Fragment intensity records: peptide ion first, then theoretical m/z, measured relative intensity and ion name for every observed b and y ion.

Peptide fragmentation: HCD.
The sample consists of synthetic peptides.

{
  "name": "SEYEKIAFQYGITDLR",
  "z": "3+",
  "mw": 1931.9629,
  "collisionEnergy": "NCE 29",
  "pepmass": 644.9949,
  "masses": [175.12, 217.08, 288.20, 380.15, 403.23, 411.21, 484.74, 504.28, 509.19, 548.77, 617.36, 637.28, 674.38, 712.90, 750.37, 777.42, 821.40, 837.45, 858.95, 965.51, 968.47, 1096.53, 1112.57, 1183.61, 1296.69],
  "heights": [80, 470, 700, 60, 70, 20, 20, 410, 60, 70, 240, 30, 1000, 130, 120, 90, 150, 720, 100, 100, 110, 150, 90, 130, 30],
  "ann": ["y(1)", "b(2)", "y(2)", "b(3)", "y(3)", "b(7)++", "b(8)++", "y(4)", "b(4)", "b(9)++", "y(5)", "b(5)", "y(6)", "y(12)++", "b(6)", "y(13)++", "b(7)", "y(7)", "y(14)++", "y(8)", "b(8)", "b(9)", "y(9)", "y(10)", "y(11)"]
}

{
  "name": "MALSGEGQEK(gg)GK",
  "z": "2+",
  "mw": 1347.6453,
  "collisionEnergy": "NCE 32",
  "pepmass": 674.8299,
  "masses": [147.11, 203.08, 204.13, 316.17, 380.70, 403.20, 445.22, 446.27, 460.22, 473.73, 517.25, 573.79, 575.31, 589.27, 609.31, 703.37, 760.39, 889.44, 903.39, 946.46, 1033.49, 1145.53, 1146.57, 1217.61],
  "heights": [70, 660, 120, 230, 10, 60, 20, 240, 30, 50, 170, 150, 160, 20, 60, 70, 460, 170, 10, 640, 1000, 20, 240, 80],
  "ann": ["y(1)", "b(2)", "y(2)", "b(3)", "y(6)++", "b(4)", "y(7)++", "y(3)", "b(5)", "y(8)++", "y(9)++", "y(10)++", "y(4)", "b(6)", "y(11)++", "y(5)", "y(6)", "y(7)", "b(9)", "y(8)", "y(9)", "b(10)", "y(10)", "y(11)"]
}

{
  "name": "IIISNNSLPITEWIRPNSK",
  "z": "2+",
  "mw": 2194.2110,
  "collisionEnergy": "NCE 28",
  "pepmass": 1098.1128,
  "masses": [227.18, 340.26, 445.24, 601.34, 714.43, 742.41, 855.49, 900.51, 928.49, 985.03, 1029.55, 1041.57, 1130.60, 1243.68, 1340.73],
  "heights": [151, 30, 61, 121, 61, 91, 61, 121, 91, 212, 61, 61, 91, 30, 1000],
  "ann": ["b(2)", "b(3)", "y(4)", "y(5)", "y(6)", "b(7)", "b(8)", "y(7)", "y(16)++", "y(17)++", "y(8)", "y(18)++", "y(9)", "y(10)", "y(11)"]
}

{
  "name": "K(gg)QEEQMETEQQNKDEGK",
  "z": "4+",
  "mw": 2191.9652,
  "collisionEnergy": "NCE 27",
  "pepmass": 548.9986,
  "masses": [147.11, 204.13, 315.15, 333.18, 371.20, 379.18, 448.20, 473.73, 479.55, 500.25, 538.25, 588.78, 629.29, 653.30, 690.34, 718.82, 757.35, 782.85, 888.39],
  "heights": [70, 110, 60, 110, 160, 130, 50, 90, 90, 220, 160, 990, 320, 1000, 70, 830, 640, 160, 110],
  "ann": ["y(1)", "y(2)", "b(4)++", "y(3)", "b(2)", "b(5)++", "y(4)", "y(8)++", "y(12)+++", "b(3)", "y(9)++", "y(10)++", "b(4)", "y(11)++", "y(6)", "y(12)++", "b(5)", "y(13)++", "b(6)"]
}

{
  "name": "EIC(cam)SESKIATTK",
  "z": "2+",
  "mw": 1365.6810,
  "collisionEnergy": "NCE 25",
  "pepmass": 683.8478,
  "masses": [147.11, 243.13, 248.16, 349.21, 403.16, 420.25, 482.77, 533.33, 560.27, 562.78, 619.24, 619.33, 661.42, 706.27, 748.46, 834.37, 877.50, 947.45, 964.53, 1018.49, 1119.54, 1124.56, 1220.58],
  "heights": [130, 160, 150, 130, 120, 130, 30, 80, 20, 1000, 50, 180, 60, 20, 240, 20, 100, 70, 420, 80, 60, 440, 40],
  "ann": ["y(1)", "b(2)", "y(2)", "y(3)", "b(3)", "y(4)", "y(9)++", "y(5)", "b(10)++", "y(10)++", "b(5)", "y(11)++", "y(6)", "b(6)", "y(7)", "b(7)", "y(8)", "b(8)", "y(9)", "b(9)", "b(10)", "y(10)", "b(11)"]
}